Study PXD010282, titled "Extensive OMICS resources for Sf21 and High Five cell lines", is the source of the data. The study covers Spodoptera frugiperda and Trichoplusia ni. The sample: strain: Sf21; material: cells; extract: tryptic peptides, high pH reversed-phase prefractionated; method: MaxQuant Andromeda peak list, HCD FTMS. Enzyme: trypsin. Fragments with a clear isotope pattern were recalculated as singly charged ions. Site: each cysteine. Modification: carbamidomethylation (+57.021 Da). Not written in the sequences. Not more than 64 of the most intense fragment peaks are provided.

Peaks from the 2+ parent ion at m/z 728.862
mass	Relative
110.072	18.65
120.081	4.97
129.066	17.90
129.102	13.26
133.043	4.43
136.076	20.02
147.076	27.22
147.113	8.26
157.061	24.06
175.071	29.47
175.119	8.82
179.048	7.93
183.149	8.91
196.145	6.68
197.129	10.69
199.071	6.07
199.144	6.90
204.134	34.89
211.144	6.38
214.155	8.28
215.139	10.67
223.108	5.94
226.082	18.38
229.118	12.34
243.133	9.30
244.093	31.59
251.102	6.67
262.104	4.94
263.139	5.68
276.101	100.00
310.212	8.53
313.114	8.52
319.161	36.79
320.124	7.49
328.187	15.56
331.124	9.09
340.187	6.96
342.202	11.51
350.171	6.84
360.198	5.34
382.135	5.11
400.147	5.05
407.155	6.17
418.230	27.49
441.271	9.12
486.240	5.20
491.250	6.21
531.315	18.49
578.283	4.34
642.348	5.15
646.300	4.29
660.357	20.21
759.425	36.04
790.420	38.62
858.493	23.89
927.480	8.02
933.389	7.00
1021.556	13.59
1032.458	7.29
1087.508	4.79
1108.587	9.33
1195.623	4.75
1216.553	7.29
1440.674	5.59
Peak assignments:
319.161 → y3
759.425 → y7
204.134 → y2
244.093 → b3-18
175.071 → b2
418.230 → y4
147.076 → a2
157.061 → b2-18
858.493 → y8
660.357 → y6
136.076 → immonium Y
531.315 → y5
328.187 → internal VVE
1021.556 → y9
129.102 → y1-18
229.118 → internal VE
342.202 → internal VEI
215.139 → internal EI-28
1108.587 → y10
243.133 → internal EI
441.271 → internal VVEI
331.124 → b4-18
147.113 → y1
199.144 → internal VV
350.171 → internal SYV
251.102 → internal SY
491.250 → internal YVVE
223.108 → internal SY-28
263.139 → internal YV
642.348 → y6-18
262.104 → b3
1195.623 → y11
Proposed sequence: SSSSSYVVEIVDGK
Certainty: 99%
Modified residues: none
Backbone bonds with an ion: 12 of 13
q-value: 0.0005